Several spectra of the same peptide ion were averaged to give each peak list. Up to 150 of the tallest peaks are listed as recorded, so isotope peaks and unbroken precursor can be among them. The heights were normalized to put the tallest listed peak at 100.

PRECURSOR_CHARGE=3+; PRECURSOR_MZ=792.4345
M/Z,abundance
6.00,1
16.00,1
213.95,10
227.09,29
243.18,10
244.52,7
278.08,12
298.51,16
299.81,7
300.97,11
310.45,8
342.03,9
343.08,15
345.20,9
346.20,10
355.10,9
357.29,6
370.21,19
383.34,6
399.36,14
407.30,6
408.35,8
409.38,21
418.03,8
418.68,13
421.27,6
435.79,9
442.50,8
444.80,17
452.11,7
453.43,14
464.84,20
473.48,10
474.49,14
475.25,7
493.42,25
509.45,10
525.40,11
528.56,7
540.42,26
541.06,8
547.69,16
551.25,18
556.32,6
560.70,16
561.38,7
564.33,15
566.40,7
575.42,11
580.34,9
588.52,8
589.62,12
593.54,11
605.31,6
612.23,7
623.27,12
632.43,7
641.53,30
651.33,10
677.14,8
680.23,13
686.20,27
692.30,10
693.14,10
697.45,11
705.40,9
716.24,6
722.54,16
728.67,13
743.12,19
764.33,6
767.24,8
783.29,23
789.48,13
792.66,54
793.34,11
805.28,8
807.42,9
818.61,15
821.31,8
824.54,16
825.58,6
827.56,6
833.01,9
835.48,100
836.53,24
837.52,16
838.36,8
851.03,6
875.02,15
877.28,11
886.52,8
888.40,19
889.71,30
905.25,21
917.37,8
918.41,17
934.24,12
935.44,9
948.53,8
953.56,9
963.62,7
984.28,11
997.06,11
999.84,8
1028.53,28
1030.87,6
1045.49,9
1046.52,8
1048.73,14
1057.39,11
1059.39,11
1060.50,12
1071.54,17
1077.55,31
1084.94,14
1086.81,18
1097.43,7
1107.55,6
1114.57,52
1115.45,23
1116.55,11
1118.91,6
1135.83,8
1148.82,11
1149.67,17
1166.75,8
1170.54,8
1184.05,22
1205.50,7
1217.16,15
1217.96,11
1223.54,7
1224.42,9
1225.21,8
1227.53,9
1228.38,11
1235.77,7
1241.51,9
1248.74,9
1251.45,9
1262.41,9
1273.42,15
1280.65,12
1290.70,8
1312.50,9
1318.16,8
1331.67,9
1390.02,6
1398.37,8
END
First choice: EHLALSALLEALPEPVLSVDMK
Probability: 98%
Formula: C107H179N25O33S
Theoretical neutral mass: 2374.2818 Da
Bonds covered: 12 of 21
From protein: HTH-type transcriptional regulatory protein TyrR (tyrR, P07604)
Fragment matches: y2+ at 278.08, y9++ at 509.45, y5-H2O+ at 561.38, b5+ at 564.33, b6+ at 651.33, y6+ at 692.30, b7+ at 722.54, y15++ at 827.56, b8+ at 835.48, b8+ isotope at 836.53, y8+ at 888.40, b9+ at 948.53, b10+ at 1077.55, y10+ at 1114.57, y10+ isotope at 1115.45, y11+ at 1227.53

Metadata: Sample organism: Escherichia coli. Fragment ions were generated by HCD. Expect fragment mass errors of up to 0.5 m/z.